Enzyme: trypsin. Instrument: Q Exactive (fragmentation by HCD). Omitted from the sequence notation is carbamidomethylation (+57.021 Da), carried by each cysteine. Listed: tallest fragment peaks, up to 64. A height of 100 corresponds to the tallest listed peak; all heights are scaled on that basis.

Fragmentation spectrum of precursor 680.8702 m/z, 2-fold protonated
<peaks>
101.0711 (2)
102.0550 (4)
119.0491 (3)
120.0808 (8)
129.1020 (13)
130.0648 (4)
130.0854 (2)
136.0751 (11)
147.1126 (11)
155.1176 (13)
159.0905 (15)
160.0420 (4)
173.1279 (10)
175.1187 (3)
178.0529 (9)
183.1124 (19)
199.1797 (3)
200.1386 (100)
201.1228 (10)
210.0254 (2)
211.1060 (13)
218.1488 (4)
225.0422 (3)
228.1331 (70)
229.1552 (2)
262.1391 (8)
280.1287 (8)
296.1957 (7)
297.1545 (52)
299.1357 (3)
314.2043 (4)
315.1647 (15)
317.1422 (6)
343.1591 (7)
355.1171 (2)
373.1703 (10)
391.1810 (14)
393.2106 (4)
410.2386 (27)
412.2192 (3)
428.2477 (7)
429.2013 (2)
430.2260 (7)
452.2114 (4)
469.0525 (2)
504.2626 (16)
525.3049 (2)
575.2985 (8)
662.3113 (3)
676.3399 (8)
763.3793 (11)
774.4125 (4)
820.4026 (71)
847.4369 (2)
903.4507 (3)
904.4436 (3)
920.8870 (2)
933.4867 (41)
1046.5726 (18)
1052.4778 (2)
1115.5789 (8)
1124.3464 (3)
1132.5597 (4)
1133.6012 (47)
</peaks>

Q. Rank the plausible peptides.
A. NLSLIGSTAIEDK [0.99]

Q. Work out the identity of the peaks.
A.
200.1386,a2
820.4026,y8
228.1331,b2
297.1545,b3-H2O
1133.6012,y11
933.4867,y9
410.2386,b4-H2O
183.1124,internal LS-H2O
1046.5726,y10
504.2626,y4
315.1647,b3
391.1810,y3
211.1060,b2-NH3
129.1020,y1-H2O
763.3793,y7
147.1126,y1
201.1228,internal LS
373.1703,y3-H2O
173.1279,internal LS-CO
262.1391,y2
1115.5789,y11-H2O
676.3399,y6
575.2985,y5
428.2477,b4
296.1957,internal LSL-H2O
317.1422,internal GSTA
102.0550,imm E
314.2043,internal LSL
130.0854,y1-NH3

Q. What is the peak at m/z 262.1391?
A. m/z 262.1391 is due to y2, that is, the last 2 residues (DK), charge 1+.

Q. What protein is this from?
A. Phospholipid-transporting ATPase (DDB_G0269380, Q55E61, Dictyostelium discoideum), residues 791 to 803.

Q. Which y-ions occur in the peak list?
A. y1, y2, y3, y4, y5, y6, y7, y8, y9, y10 and y11.